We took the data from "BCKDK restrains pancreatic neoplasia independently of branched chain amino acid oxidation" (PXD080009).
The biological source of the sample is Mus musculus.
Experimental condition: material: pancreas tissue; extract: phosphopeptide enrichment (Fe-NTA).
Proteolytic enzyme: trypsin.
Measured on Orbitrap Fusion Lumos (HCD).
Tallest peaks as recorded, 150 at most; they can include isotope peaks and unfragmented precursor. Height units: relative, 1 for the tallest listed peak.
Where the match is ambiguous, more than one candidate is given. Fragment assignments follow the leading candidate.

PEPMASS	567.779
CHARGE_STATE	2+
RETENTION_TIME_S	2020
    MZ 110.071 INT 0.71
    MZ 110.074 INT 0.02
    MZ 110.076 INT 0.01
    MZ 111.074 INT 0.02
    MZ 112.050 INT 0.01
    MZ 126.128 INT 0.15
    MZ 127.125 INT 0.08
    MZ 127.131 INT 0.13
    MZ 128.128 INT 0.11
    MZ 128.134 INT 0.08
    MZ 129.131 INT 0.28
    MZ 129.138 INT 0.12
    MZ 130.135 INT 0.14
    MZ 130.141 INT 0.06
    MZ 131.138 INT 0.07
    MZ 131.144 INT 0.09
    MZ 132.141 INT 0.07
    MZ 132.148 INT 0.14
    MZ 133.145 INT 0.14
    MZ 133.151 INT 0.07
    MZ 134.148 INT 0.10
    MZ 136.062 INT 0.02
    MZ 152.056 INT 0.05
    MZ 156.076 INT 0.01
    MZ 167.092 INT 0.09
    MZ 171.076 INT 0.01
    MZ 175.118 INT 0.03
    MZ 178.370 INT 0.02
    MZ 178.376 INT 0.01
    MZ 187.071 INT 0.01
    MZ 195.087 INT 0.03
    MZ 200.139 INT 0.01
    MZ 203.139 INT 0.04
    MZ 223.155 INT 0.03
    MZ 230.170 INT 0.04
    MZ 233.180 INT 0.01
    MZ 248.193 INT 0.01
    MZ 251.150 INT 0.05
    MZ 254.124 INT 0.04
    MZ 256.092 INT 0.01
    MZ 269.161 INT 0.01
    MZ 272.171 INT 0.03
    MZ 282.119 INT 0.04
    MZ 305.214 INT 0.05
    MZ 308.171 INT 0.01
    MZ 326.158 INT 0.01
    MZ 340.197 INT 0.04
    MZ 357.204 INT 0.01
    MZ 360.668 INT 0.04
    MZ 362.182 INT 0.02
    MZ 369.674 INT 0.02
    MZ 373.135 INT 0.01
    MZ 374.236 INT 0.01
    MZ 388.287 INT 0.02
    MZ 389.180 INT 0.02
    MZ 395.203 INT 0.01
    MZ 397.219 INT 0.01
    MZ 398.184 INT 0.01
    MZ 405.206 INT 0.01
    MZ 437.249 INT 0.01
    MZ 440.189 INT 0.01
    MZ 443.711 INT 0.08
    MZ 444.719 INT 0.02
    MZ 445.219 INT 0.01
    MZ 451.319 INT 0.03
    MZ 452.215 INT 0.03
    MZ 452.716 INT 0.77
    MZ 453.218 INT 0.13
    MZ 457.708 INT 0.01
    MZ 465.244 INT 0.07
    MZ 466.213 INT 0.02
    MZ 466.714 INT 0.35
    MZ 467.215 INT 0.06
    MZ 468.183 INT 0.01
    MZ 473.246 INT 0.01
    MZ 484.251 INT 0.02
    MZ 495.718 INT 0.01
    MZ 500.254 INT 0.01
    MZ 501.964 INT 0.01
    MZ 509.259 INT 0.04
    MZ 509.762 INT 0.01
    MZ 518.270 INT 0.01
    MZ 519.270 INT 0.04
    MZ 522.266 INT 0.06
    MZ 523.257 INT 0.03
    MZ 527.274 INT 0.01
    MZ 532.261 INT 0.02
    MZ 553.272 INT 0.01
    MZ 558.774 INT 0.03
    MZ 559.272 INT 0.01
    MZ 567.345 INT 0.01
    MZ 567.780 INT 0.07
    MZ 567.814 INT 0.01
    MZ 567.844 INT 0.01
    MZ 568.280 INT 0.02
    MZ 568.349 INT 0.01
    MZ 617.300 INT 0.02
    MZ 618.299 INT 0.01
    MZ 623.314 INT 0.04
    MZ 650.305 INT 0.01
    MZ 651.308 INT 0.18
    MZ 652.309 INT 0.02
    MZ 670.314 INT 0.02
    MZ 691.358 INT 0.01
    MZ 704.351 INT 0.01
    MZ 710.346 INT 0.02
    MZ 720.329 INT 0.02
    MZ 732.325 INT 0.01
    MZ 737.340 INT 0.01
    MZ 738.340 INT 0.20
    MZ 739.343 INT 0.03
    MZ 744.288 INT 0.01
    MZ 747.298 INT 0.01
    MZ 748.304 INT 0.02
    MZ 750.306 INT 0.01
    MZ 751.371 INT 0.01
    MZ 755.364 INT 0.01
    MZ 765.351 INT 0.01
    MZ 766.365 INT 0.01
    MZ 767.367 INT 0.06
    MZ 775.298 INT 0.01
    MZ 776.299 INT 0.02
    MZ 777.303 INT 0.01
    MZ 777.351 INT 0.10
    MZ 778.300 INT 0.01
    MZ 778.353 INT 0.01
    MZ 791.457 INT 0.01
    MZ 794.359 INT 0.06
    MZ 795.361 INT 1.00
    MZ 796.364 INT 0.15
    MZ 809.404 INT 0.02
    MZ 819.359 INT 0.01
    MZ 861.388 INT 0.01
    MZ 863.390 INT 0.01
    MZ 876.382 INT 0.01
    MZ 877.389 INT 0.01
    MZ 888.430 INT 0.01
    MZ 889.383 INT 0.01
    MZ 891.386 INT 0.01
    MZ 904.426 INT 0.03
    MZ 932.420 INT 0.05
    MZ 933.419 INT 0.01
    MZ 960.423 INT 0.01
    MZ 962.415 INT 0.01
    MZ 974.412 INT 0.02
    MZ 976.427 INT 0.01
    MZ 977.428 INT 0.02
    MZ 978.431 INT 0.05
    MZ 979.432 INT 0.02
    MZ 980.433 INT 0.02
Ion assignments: 203.139 y2 +LA, 340.197 y3 +H, 397.219 y4 +G, 484.251 y5 +S, 670.314 y7 +GE, 465.244 b1 +[+304.2071]-C[+57.0215], 522.266 b2 +G, 651.308 b3 +E, 738.340 b4 +S, 795.361 b5 +G, 932.420 b6 +H, 466.714 b6 2+, 523.257 b7 2+ +L, 720.329 b4-H2O, 777.351 b5-H2O, 457.708 b6-H2O 2+, 437.249 a1, 623.314 a3, 710.346 a4, 767.367 a5, 904.426 a6, 558.774 p-H2O 2+, 567.780 p 2+, 167.092 internal GH-CO, 187.071 internal GE, 195.087 internal GH, 223.155 internal HL-CO, 251.150 internal HL, 282.119 internal SGH, 308.171 internal GHL, 395.203 internal SGHL, 110.071 immonium H, 305.214 intact tag, 126.128 reporter ion, 127.125 reporter ion, 127.131 reporter ion, 128.128 reporter ion, 128.134 reporter ion, 129.131 reporter ion, 129.138 reporter ion, 130.135 reporter ion, 130.141 reporter ion, 131.138 reporter ion, 131.144 reporter ion, 132.141 reporter ion, 132.148 reporter ion, 133.145 reporter ion, 133.151 reporter ion, 134.148 reporter ion, 111.074 immonium H 13C, 467.215 b6 2+ 13C, 559.272 p-H2O 2+ 13C, 568.280 p 2+ 13C, 652.309 b3 13C, 739.343 b4 13C, 778.353 b5-H2O 13C, 796.364 b5 13C, 933.419 b6 13C
Shortlist:
1. [+304.2071]-C[+57.0215]GESGHLA (99%)
Elemental formula: C40[13C]7H76N12[15N]2O16S | Calculated mass: 1133.5460 Da | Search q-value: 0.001